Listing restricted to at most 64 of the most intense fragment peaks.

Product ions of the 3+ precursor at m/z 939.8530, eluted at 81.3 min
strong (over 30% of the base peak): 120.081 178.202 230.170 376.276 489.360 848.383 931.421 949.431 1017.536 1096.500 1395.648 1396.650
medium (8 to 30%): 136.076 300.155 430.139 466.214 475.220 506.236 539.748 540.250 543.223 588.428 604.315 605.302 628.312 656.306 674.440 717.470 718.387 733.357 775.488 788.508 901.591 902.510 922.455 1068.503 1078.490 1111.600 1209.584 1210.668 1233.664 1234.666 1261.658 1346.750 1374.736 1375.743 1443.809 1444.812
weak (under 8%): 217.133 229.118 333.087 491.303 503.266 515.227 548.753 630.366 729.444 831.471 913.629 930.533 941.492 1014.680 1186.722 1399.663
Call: SRFDVILADPFIPC[Carbamidomethyl]GDLLAEVLK[TMT6plex]
Reliability: 0.99
Molecular formula: C127[13C]4H210N29[15N]O36S
Calculated mass: 2816.5349 Da
Precursor error: +0.8 ppm
Share of listed intensity explained: 51%
Bonds covered: 17 of 22
Source protein: UDP-glucuronosyltransferase (Ugt2b34, Q8K154)
Position in protein: 146-168
Order not fixed by the main ion series: S1-D4, P10-F11, G15-D16
Ion assignments:
| m/z | ion |
|---|---|
| 376.276 | y1 +K[TMT6plex] |
| 489.360 | y2 +L |
| 588.428 | y3 +V |
| 717.470 | y4 +E |
| 788.508 | y5 +A |
| 901.591 | y6 +L |
| 1014.680 | y7 +L |
| 1186.722 | y9 +GD |
| 1346.750 | y10 +C[Carbamidomethyl] |
| 1443.809 | y11 +P |
| 506.236 | b4 |
| 605.302 | b5 +V |
| 718.387 | b6 +I |
| 831.471 | b7 +L |
| 902.510 | b8 +A |
| 1017.536 | b9 +D |
| 1261.658 | b11 +PF |
| 1374.736 | b12 +I |
| 1233.664 | a11 |
| 300.155 | LAD internal |
| 333.087 | C[Carbamidomethyl]GD internal |
| 430.139 | PC[Carbamidomethyl]GD internal |
| 543.223 | PC[Carbamidomethyl]GDL internal |
| 656.306 | PC[Carbamidomethyl]GDLL internal |
| 120.081 | Imm-F |
| 230.170 | tag ion |
| 1234.666 | a11 isotope |
| 1375.743 | b12 isotope |
| 1444.812 | y11 isotope |

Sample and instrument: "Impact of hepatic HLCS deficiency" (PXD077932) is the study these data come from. The analysed material came from Mus musculus. Recorded for this sample: run type: fraction series; material: liver; genotype: Hlcs floxed; time: 24 h fasted; tmt mix: eGFP-injected control and iCre-injected Hlcs liver knockout; fraction: 7. Proteolysis: trypsin. Measured on Orbitrap Fusion Lumos (HCD).